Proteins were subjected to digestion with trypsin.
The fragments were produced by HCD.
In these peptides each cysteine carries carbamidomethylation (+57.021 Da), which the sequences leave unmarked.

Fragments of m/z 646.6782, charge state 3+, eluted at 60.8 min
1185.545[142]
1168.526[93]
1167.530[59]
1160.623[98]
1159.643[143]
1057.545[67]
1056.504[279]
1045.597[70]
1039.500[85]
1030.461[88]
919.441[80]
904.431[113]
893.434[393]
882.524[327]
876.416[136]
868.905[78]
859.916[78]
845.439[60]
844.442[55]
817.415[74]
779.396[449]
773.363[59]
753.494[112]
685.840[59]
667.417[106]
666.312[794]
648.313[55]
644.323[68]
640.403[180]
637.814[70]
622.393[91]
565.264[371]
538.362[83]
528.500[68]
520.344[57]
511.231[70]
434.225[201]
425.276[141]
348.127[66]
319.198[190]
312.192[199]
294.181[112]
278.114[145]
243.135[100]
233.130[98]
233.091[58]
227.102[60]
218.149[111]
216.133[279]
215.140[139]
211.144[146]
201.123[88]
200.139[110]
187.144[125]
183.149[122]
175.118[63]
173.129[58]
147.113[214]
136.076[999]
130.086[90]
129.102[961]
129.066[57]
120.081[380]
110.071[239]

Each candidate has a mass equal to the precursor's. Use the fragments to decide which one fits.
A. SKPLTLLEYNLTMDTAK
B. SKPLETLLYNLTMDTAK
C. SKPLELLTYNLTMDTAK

A: SKPLTLLEYNLTMDTAK. b and y ions with a match: 16 for A, 13 for B and 13 for C.

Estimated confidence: 0.99
Annotated peaks:
y1 +K 147.113
y2 +A 218.149
y3 +T 319.198
y4 +D 434.225
y5 +M 565.264
y6 +T 666.312
y7 +L 779.396
y8 +N 893.434
y9 +Y 1056.504
y10 +E 1185.545
b2 +SK 216.133
b6 640.403
b7 +L 753.494
b8 +E 882.524
b9 +Y 1045.597
b10 +N 1159.643
y1-H2O 129.102
y1-NH3 130.086
y2-H2O 200.139
y2-NH3 201.123
y8-NH3 876.416
y10-H2O 1167.530
y10-NH3 1168.526
b6-H2O 622.393
b6-NH3^2 312.192
int(PL-CO) 183.149
int(LT-CO) 187.144
int(PL) 211.144
int(LT) 215.140
int(LE) 243.135
int(YN) 278.114
int(PLTL) 425.276
int(PLTLL) 538.362
imm. Y 136.076